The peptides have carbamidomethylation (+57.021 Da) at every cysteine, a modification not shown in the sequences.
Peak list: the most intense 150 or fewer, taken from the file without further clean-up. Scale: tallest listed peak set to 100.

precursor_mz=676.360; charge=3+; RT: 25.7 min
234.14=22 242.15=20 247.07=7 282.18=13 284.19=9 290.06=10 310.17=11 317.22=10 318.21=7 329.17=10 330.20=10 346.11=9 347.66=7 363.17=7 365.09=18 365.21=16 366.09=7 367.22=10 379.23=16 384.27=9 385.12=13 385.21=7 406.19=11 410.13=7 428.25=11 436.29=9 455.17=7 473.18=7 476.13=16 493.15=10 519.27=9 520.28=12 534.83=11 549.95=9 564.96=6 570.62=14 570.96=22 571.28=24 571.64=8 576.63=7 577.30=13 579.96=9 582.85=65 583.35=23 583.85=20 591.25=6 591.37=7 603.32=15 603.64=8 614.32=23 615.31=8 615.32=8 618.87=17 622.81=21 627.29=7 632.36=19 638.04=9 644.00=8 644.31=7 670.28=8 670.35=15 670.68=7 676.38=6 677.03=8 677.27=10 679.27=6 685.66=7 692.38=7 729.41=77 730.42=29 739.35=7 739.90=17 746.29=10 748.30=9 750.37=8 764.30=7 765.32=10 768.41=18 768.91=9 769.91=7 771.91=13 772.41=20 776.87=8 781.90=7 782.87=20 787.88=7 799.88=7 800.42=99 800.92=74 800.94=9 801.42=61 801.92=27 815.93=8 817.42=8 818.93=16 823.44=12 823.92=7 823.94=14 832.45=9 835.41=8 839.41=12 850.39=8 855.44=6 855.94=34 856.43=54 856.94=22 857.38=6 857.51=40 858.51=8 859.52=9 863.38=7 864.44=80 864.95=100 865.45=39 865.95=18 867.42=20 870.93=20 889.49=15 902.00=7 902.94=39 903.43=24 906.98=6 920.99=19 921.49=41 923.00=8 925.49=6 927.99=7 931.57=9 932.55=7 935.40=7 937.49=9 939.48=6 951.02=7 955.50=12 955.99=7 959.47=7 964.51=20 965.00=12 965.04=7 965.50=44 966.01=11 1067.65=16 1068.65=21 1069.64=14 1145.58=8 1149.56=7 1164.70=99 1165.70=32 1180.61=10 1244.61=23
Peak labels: y2 234.14 | b3-H2O 282.18 | y7²⁺ 365.21 | internal APPI 379.23 | y4 406.19 | b4 428.25 | internal PPIK 436.29 | internal QGCM[+15.9949] 493.15 | y5 519.27 | y16³⁺ 576.63 | y11²⁺ 582.85 | y17³⁺ 614.32 | b6-H2O 627.29 | y6 632.36 | precursor-H2O³⁺ 670.35 | precursor-H2O³⁺ M+1 670.68 | y7 729.41 | y7 M+1 730.42 | y15-CH4SO²⁺ 768.41 | y15-CH4SO²⁺ M+1 768.91 | y14²⁺ 771.91 | y14²⁺ M+1 772.41 | y15²⁺ 800.42 | y15²⁺ M+1 800.92 | y15²⁺ M+2 801.42 | y15²⁺ M+3 801.92 | y16-CH4SO²⁺ 832.45 | y16-H2O²⁺ 855.44 | y16-NH3²⁺ 855.94 | y8 857.51 | y8 M+1 858.51 | y8 M+2 859.52 | b8 863.38 | y16²⁺ 864.44 | y16²⁺ M+1 864.95 | y16²⁺ M+2 865.45 | y16²⁺ M+3 865.95 | y17²⁺ 920.99 | y17²⁺ M+1 921.49 | y18-H2O²⁺ 955.50 | y18²⁺ 964.51 | y10 1067.65 | y10 M+1 1068.65 | y11 1164.70 | y11 M+1 1165.70
Suggested sequence: VSIQGCM[+15.9949]APPIKPLLGDSK [very high]
Chemical formula: C88H151N23O27S2 | Cleavages seen: 13 of 18 | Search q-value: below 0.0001

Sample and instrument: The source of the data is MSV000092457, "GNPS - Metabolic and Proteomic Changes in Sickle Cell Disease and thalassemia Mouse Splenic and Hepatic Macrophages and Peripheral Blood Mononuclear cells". Derived from Mus musculus. Digestion enzyme: trypsin. MS instrument: timsTOF Pro 2.